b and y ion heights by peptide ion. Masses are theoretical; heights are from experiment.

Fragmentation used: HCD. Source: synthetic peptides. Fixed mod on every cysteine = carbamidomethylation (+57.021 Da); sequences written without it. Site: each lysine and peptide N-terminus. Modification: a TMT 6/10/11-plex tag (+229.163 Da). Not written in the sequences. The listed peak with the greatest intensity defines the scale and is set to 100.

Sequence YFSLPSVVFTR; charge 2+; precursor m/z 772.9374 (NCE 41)
175.119 74 y1
276.167 16 y2
393.234 75 b1
403.232 2 y7++
423.235 16 y3
503.290 3 y9++
522.303 12 y4
540.302 51 b2
621.372 7 y5
627.334 94 b3
708.404 8 y6
740.418 100 b4
805.457 60 y7
837.471 4 b5
918.541 14 y8
924.503 46 b6
1005.573 39 y9
1023.571 18 b7
1122.640 9 b8
1152.641 40 y10

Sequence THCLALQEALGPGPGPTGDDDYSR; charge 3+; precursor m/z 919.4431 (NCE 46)
175.119 41 y1
234.642 5 b2++
262.151 12 y2
314.657 100 b3++
331.218 22 b1
371.199 67 b4++
406.718 73 b5++
425.214 57 y3
468.277 52 b2
513.212 4 y9++
527.289 3 b7++
540.241 32 y4
591.811 3 b8++
628.307 62 b3
655.268 26 y5
741.392 45 b4
770.295 4 y6
812.429 58 b5
827.317 15 y7
925.513 15 b6
928.364 15 y8
1025.417 9 y9
1053.571 8 b7
1082.438 13 y10
1179.491 5 y11
1182.614 6 b8
1236.513 4 y12
1333.566 4 y13
1390.587 2 y14

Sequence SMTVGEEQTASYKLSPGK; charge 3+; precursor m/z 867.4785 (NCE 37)
317.202 30 b1
376.276 25 y1
433.297 10 y2
448.243 31 b2
530.350 100 y3
544.366 13 y6++
549.290 44 b3
617.382 74 y4
625.897 14 y7++
648.359 35 b4
669.413 25 y8++
704.932 12 y9++
730.466 31 y5
755.456 11 y10++
819.485 8 y11++
834.423 31 b6
884.006 8 y12++
935.985 37 b13++
948.528 3 y13++
963.465 21 b7
977.038 17 y14++
992.527 17 b14++
1026.573 7 y15++
1036.043 20 b15++
1087.724 9 y6
1091.524 9 b8
1142.617 5 y17++
1192.572 7 b9
1250.787 4 y7
1263.609 6 b10
1350.641 5 b11

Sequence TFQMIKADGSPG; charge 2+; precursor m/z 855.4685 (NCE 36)
173.092 34 y2
260.124 3 y3
331.218 47 b1
478.286 23 b2
604.367 23 b6++
606.345 39 b3
639.886 12 b7++
697.399 100 b8++
725.910 20 b9++
737.385 33 b4
769.426 30 b10++
850.469 19 b5
860.468 14 y7
973.552 7 y8
1104.592 5 y9
1232.651 2 y10
1379.719 4 y11

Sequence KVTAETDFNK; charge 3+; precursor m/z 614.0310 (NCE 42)
294.218 39 b1++
343.752 30 b2++
376.276 49 y1
394.276 67 b3++
429.794 30 b4++
490.319 53 y2
494.316 49 b5++
544.839 12 b6++
587.428 36 b1
602.353 100 b7++
637.387 64 y3
675.887 6 b8++
686.497 13 b2
732.909 7 b9++
752.414 24 y4
787.544 12 b3
853.462 21 y5
858.581 9 b4
982.504 10 y6
987.624 11 b5
1053.541 10 y7
1088.672 3 b6
1154.589 9 y8
1203.698 18 b7
1253.657 6 y9
1350.767 2 b8
1464.810 2 b9

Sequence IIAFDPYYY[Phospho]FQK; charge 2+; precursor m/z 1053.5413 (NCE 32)
343.254 39 b1
376.276 20 y1
456.338 32 b2
504.334 10 y2
527.375 29 b3
651.403 10 y3
659.310 3 y7++
674.444 14 b4
789.471 100 b5
886.524 1 b6
894.432 7 y4
1049.587 5 b7
1057.496 7 y5
1212.650 3 b8
1220.559 4 y6
1317.612 58 y7
1432.639 6 y8
1455.680 1 b9
1579.707 5 y9
1650.744 7 y10
1763.828 4 y11

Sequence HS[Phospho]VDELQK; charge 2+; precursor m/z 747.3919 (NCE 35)
367.229 100 b1
376.276 71 y1
504.334 45 y2
534.227 6 b2
617.418 37 y3
746.461 79 y4
748.323 16 b4
861.488 43 y5
877.365 7 b5
960.556 38 y6
1118.508 4 b7
1127.555 5 y7

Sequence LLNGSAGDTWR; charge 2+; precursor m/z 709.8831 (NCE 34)
175.119 52 y1
343.254 52 b1
361.198 8 y2
456.338 30 b2
462.246 100 y3
570.381 19 b3
627.403 5 b4
705.331 4 y6
714.435 13 b5
785.472 10 b6
792.363 7 y7
842.493 5 b7
849.385 15 y8
957.520 66 b8
963.428 23 y9
1058.568 19 b9
1076.512 32 y10
1244.647 9 b10